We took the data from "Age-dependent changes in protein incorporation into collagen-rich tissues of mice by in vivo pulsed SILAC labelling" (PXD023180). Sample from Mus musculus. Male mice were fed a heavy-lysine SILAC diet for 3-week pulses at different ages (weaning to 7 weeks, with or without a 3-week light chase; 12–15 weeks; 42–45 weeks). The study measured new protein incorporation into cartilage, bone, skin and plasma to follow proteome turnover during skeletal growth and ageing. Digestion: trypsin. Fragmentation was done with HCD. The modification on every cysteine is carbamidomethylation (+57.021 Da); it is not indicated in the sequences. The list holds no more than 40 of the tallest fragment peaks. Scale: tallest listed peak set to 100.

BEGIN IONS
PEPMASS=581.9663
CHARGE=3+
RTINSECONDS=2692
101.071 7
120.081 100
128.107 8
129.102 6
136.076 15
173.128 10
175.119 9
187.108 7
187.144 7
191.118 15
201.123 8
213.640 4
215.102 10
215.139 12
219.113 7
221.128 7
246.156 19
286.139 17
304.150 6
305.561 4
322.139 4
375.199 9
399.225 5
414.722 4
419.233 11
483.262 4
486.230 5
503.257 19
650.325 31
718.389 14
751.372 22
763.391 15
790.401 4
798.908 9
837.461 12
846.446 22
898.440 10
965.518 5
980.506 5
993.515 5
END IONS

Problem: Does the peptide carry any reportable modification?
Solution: The answer is no.

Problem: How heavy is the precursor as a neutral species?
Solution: M = (m/z − 1.00728) × 3 = 1742.877 Da.

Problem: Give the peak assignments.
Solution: y1 +R at 175.12, y2 +A at 246.16, y3 +E at 375.20, y4 +Q at 503.26, y5 +F at 650.33, y6 +T at 751.37, y7 +F at 898.44, y12++ at 763.39, y13++ +A at 798.91, b2 +FA at 219.11, b6 at 718.39, b7 +Q at 846.45, b8 +F at 993.52, y4-NH3 at 486.23, y13-NH3++ at 790.40, b7-H2O++ at 414.72, a2 at 191.12, a8 at 965.52, immonium Q at 101.07, immonium F at 120.08

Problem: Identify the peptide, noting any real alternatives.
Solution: FATRLEQFTFQEAR
Confidence: 99%